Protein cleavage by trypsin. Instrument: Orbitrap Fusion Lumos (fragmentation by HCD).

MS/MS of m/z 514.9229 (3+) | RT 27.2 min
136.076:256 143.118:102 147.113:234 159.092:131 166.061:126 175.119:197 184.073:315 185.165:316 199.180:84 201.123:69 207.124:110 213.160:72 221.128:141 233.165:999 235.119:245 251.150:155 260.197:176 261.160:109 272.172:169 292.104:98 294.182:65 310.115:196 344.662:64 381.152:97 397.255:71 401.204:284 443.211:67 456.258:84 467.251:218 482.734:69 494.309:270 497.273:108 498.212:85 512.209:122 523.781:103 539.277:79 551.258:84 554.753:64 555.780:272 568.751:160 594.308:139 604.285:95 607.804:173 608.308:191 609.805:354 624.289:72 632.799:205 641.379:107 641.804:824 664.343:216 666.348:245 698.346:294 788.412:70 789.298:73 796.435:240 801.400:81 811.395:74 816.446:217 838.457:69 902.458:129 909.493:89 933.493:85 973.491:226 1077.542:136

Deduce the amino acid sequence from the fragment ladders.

The 3+ precursor ion, m/z 514.9229, has neutral mass 1541.747 Da.

Series: y; read from: C-terminus; start: water plus a proton (19.018):
y1 147.113: +128.095 = K
y2 260.197: +113.084 = L/I
y3 397.255: +137.058 = H
y4 494.309: +97.054 = P
y5 641.379: +147.070 = F
y6 788.412: +147.033 = M(+15.99)
y7 902.458: +114.046 = N
y8 973.491: +71.033 = A
End of the y ladder to MH+: 569.26 = a gap of unknown composition

These steps get as far as (569.26 Da)ANM[Oxidation]FPHLK, leaving the gaps open. Mass does not tell L from I, so L stands for either.

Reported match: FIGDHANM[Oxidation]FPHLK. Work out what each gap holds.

FIGDH weighs 569.260, for the gap of 569.26.
Calculated mass 1541.745 Da; observed 1541.747 Da.

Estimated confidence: confident, 99%
Ion assignments:
147.113  y(1)
233.165  a(2)
260.197  y(2)
261.160  b(2)
310.115  int GDH
381.152  int GDHA
397.255  y(3)
494.309  y(4)
523.781  y(9)-CH4SO++
555.780  y(9)++
604.285  y(10)-H2O++
609.805  y(11)-CH4SO++
632.799  y(11)-H2O++
641.379  y(5)
641.804  y(11)++
666.348  y(12)-CH4SO++
698.346  y(12)++
788.412  y(6)
838.457  y(7)-CH4SO
902.458  y(7)
909.493  y(8)-CH4SO
973.491  y(8)